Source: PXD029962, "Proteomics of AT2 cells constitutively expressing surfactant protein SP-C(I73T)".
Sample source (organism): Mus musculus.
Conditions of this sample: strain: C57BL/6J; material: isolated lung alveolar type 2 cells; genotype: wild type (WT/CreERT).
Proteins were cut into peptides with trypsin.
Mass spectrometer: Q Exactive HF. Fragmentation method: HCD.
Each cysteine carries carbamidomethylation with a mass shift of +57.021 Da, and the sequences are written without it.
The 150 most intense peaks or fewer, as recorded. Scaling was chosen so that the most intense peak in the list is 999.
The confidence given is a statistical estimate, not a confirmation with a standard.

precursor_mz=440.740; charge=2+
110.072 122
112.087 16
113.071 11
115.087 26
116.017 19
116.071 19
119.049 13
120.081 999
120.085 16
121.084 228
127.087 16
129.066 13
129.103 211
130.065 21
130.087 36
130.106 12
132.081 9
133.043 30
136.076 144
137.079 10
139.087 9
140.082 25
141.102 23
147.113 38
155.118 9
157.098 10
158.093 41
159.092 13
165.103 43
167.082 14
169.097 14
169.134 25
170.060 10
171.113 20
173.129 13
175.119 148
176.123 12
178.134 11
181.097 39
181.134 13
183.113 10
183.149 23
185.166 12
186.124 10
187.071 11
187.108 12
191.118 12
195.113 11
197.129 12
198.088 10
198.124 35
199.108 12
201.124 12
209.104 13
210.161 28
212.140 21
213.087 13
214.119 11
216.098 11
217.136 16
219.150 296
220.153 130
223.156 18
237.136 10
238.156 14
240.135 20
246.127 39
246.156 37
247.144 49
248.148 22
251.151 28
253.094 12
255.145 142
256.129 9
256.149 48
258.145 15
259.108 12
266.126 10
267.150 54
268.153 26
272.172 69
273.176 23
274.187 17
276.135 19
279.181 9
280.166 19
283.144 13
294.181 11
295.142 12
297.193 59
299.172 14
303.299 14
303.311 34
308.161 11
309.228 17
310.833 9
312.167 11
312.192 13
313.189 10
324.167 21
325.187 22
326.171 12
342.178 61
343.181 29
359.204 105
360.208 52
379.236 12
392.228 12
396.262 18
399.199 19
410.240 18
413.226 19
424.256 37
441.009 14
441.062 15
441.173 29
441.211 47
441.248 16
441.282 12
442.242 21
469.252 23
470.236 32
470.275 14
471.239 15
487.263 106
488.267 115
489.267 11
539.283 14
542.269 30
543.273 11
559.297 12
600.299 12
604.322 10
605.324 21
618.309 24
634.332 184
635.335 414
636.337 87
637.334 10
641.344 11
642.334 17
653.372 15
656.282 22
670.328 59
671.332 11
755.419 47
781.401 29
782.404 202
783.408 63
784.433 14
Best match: VFFQSPR
Conf.: confident
Other candidates: -
Modified residues: none
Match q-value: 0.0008
From protein: Protein phosphatase 1 regulatory subunit 14C (Ppp1r14c, Q8R4S0)
Residues whose order the peaks leave open: none
Peaks accounted for:
- 112.09: imm(R-NH3)
- 120.08: imm(F)
- 121.08: imm(F) 13C
- 158.09: y1-NH3
- 175.12: y1
- 176.12: y1 13C
- 198.09: internal QS-H2O
- 216.10: internal QS
- 219.15: a2
- 247.14: b2
- 255.15: y2-NH3
- 256.15: y2-NH3 13C
- 267.15: internal FF-CO
- 272.17: y2
- 273.18: y2 13C
- 276.14: internal FQ
- 295.14: internal FF
- 342.18: y3-NH3
- 343.18: y3-NH3 13C
- 359.20: y3
- 360.21: y3 13C
- 469.25: y4-H2O
- 470.24: y4-NH3
- 471.24: y4-NH3 13C
- 487.26: y4
- 634.33: y5
- 781.40: y6